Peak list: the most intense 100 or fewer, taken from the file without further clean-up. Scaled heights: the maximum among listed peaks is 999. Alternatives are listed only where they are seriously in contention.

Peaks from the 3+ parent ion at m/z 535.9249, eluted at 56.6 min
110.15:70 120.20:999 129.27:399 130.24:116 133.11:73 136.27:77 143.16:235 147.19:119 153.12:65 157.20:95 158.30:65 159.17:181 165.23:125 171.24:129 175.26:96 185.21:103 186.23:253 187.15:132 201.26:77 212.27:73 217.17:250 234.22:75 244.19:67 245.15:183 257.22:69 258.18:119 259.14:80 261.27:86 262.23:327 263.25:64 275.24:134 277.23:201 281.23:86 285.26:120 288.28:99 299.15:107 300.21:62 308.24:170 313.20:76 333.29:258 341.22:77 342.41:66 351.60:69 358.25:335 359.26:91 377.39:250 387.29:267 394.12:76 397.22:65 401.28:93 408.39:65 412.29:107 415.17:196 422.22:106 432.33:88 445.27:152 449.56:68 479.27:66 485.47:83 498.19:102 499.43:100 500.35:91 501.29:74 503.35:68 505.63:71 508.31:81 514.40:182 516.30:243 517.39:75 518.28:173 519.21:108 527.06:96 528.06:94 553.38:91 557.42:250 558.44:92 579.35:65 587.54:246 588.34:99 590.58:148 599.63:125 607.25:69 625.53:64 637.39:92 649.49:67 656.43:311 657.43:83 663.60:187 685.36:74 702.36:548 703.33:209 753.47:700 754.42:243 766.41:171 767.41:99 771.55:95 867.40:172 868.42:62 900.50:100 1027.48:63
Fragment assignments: y1 +K (147.19), y2 +Q (275.24), y3 +H (412.29), y5 +PF (656.43), y6 +P (753.47), y6++ (377.39), y7 +N (867.40), y8 +C(cam) (1027.48), y8++ (514.40), y10++ +VF (637.39), b2 +FN (262.23), b3 +A (333.29), b4 +V (432.33), b5 +F (579.35), y1-H2O (129.27), y2-H2O (257.22), y2-NH3 (258.18), b2-H2O (244.19), b2-NH3 (245.15), a2 (234.22), imm H (110.15), imm F (120.20), y5 M+1 (657.43), y6 M+1 (754.42), y7 M+1 (868.42)
Call: FNAVFC(cam)NPPFHQK
Match confidence: high
Mods: carbamidomethylation on C6
Elemental formula: C75H104N20O18S
Precursor mass error: -1.8 ppm
Intensity explained: 36%
Bond coverage: 10 of 12
Measured neutral mass: 1604.753 Da

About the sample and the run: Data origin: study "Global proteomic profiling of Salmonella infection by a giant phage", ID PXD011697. Sample organism: Salmonella phage SPN3US. Experimental condition: material: cells; medium: M9CA medium with glucose. Peptides were generated by digestion with trypsin. Mass spectrometer used: Orbitrap Fusion Lumos. Fragment m/z values are accurate only to about 0.5.